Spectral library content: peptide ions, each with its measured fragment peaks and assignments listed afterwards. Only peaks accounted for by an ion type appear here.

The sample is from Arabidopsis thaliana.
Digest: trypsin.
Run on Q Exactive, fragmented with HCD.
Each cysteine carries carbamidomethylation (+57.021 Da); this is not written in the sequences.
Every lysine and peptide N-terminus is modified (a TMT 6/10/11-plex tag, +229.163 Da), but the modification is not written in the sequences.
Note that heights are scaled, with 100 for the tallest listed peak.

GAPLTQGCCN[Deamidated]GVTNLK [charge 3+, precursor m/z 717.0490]
133.04	47	immonium C(cam)
186.09	6	internal QG
201.13	4	internal VT
212.11	7	internal TQ-H2O
216.10	6	internal TN
218.06	6	internal GC
230.12	10	internal TQ
230.17	62	intact tag
287.14	6	internal TQG
287.20	9	b1+
321.07	4	internal CC
330.24	16	a2+
333.09	8	internal CN[Deamidated]G
346.12	3	internal QGC
358.23	70	b2+
376.28	77	y1+
455.29	10	b3+
489.37	41	y2+
540.38	25	a4+
568.37	92	b4+
586.39	11	y3-NH3+
603.41	46	y3+
641.42	14	a5+
651.41	21	b5-H2O+
669.42	50	b5+
686.45	12	y4-H2O+
687.43	8	y4-NH3+
704.46	100	y4+
769.49	8	a6+
779.48	5	b6-H2O+
797.48	34	b6+
803.53	20	y5+
826.51	3	a7+
842.54	4	y6-H2O+
854.51	27	b7+
860.55	22	y6+
957.57	3	y7-H2O+
958.56	8	y7-NH3+
975.58	26	y7+
986.55	15	a8+
997.52	4	b8-NH3+
1014.53	13	b8+
1135.62	14	y8+
1174.57	4	b9+
1346.63	4	b11+
How sure: confident

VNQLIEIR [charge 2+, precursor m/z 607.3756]
112.09	7	immonium R-NH3
157.11	3	y1-H2O+
158.09	18	y1-NH3+
175.12	79	y1+
215.14	7	internal IE-CO
225.12	2	internal IE-H2O
230.17	74	intact tag
242.15	4	internal QL
243.11	10	internal NQ
243.13	4	internal IE
271.17	15	y2-NH3+
288.20	100	y2+
301.24	21	a1+
329.24	22	b1+
356.19	7	internal NQL
400.22	2	y3-NH3+
415.28	2	a2+
417.24	6	y3+
443.28	15	b2+
444.29	3	b2+ iso1
469.28	3	internal NQLI
530.32	6	y4+
543.34	10	a3+
571.34	57	b3+
598.86	6	precursor-NH3++
643.41	8	y5+
656.43	13	a4+
657.42	4	a4+ iso1
684.42	67	b4+
754.44	2	y6-NH3+
769.51	5	a5+
771.46	7	y6+
780.47	3	b5-NH3+
797.50	34	b5+
868.48	6	y7-NH3+
885.51	31	y7+
898.55	9	a6+
909.52	4	b6-NH3+
926.55	54	b6+
1022.60	2	b7-NH3+
How sure: confident